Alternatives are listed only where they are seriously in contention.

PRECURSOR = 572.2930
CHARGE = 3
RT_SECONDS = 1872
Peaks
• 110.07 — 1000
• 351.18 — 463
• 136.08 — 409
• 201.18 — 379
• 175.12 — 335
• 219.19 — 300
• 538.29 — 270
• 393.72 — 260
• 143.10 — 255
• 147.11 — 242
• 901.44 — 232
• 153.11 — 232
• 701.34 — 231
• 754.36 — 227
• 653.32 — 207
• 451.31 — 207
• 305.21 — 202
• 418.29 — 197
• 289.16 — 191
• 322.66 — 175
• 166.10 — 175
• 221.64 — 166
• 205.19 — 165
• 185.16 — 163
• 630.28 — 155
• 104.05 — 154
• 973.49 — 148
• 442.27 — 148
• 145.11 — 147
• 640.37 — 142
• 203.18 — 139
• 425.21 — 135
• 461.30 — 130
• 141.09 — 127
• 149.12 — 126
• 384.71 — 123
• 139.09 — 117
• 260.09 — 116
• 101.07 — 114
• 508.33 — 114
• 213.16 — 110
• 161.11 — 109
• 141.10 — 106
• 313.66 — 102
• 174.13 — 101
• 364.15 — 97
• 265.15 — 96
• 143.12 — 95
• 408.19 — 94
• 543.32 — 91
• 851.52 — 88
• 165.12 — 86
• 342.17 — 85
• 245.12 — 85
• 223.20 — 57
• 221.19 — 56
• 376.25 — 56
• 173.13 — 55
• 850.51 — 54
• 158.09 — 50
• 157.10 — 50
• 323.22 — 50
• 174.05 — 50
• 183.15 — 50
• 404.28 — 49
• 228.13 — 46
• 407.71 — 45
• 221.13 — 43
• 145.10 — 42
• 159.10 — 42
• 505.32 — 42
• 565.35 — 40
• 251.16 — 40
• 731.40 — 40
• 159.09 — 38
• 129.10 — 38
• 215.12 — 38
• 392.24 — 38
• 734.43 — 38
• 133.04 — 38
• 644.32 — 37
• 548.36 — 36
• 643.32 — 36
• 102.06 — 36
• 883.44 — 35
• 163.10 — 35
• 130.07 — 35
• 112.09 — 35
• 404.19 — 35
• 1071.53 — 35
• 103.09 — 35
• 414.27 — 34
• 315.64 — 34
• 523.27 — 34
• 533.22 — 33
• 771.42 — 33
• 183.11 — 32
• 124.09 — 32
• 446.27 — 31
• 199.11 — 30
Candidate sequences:
- (itraq8)-HSDGIFTDIYSR | 99%
Monoisotopic mass: 1713.8629 Da; Bonds covered: 10 of 11; Protein match: Pitutary adenylate cyclase-activating polypeptide (PACAP, A5YVW6); Neutral mass: 1713.857 Da
Fragment assignments: y1 at 175.12, y3 at 425.21, y4 at 538.29, y5 at 653.32, y6 at 754.36, y7 at 901.44, y9 at 1071.53, b1 at 442.27, b1++ at 221.64, b2++ at 265.15, b3 at 644.32, b3++ at 322.66, b4 at 701.34, b4++ at 351.18, b5++ at 407.71, y1-NH3 at 158.09, y2-NH3 at 245.12, y3-NH3 at 408.19, b3-H2O++ at 313.66, b4-H2O++ at 342.17, a1 at 414.27, SDG internal at 260.09, FTD internal at 364.15, immonium H at 110.07, immonium R-NH3 at 112.09, immonium Y at 136.08, tag ion at 305.21

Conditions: Digestion: trypsin. Spectrometer: Q Exactive.